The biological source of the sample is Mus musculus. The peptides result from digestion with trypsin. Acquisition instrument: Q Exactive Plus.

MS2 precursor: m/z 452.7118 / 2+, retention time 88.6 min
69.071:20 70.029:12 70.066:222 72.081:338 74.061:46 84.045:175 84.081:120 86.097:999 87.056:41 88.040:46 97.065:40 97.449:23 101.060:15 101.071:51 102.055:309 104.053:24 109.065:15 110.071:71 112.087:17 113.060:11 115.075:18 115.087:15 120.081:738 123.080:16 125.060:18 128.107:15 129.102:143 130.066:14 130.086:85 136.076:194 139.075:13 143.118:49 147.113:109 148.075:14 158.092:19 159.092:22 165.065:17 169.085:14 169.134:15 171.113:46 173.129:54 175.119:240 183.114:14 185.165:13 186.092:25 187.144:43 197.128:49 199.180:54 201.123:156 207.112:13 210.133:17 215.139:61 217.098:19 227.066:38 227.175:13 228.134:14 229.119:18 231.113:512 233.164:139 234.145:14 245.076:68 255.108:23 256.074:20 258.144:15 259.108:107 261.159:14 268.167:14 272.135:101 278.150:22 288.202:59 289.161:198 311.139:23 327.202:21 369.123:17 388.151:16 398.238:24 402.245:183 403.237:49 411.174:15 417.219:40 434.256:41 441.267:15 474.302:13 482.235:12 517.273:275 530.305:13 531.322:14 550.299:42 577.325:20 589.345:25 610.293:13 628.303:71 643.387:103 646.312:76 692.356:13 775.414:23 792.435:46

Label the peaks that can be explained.
175.12 [y1], 289.16 [y2], 402.25 [y3], 517.27 [y4], 646.31 [y5], 259.11 [b2], 388.15 [b3], 158.09 [y1-NH3], 272.14 [y2-NH3], 628.30 [y5-H2O], 84.05 [a1], 231.11 [a2], 201.12 [int(DL-CO)], 227.07 [int(ED-H2O)], 228.13 [int(LN)], 229.12 [int(DL)], 245.08 [int(ED)], 86.10 [L/I immonium], 87.06 [N immonium], 88.04 [D immonium], 101.07 [Q immonium], 102.06 [E immonium], 112.09 [R-NH3 immonium], 120.08 [F immonium]

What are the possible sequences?
[Gln->pyro-Glu]-QFEDLNR
ID confidence: firm

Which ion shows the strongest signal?
m/z 86.097: L/I immonium, the immonium ion of leucine or isoleucine.

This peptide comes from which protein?
Guanine nucleotide-binding protein G(i) subunit alpha-3 (Gnai3, Q9DC51), residues 306 to 312; number of other genes with the same peptide: 1.